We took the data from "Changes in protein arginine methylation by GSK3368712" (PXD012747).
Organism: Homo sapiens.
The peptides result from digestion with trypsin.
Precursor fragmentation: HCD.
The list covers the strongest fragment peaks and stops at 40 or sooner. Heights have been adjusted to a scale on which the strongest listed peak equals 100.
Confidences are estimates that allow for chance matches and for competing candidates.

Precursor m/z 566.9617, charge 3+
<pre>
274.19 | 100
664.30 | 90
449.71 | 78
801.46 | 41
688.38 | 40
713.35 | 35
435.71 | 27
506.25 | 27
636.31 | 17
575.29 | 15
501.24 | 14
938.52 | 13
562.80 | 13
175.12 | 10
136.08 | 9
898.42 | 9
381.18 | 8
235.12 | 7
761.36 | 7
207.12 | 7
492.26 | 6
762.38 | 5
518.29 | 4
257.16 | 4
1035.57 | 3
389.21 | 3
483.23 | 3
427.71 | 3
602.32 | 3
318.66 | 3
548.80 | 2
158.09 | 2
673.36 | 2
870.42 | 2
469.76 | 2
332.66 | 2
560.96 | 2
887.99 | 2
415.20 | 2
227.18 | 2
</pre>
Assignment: [Acetyl]-SR[Methyl]GGSYPHLLWDVR [confident]
Mods: acetylation on the N-terminus and methylation on R2
Precursor error: -0.3 ppm
Intensity explained: 92%
From protein: DDB1- and CUL4-associated factor 6 (DCAF6, Q58WW2)
Protein positions: 2-15
Precursor neutral mass: 1697.863 Da
What each peak is: imm(Y) = 136.08, y_1-NH3 = 158.09, y_1 = 175.12, int PH-CO = 207.12, int LL = 227.18, int PH = 235.12, y_2-NH3 = 257.16, y_2 = 274.19, b_6 2+ = 332.66, b_7 2+ = 381.18, y_3 = 389.21, int LWD = 415.20, b_8 2+ = 449.71, y_7 2+ = 469.76, b_5-H2O = 483.23, b_5 = 501.24, b_9 2+ = 506.25, y_8 2+ = 518.29, p-H2O 3+ = 560.96, b_10 2+ = 562.80, y_4 = 575.29, a_6 = 636.31, b_6 = 664.30, y_5 = 688.38, b_12 2+ = 713.35, b_7 = 761.36, y_6 = 801.46, a_8 = 870.42, b_8 = 898.42, y_7 = 938.52, y_8 = 1035.57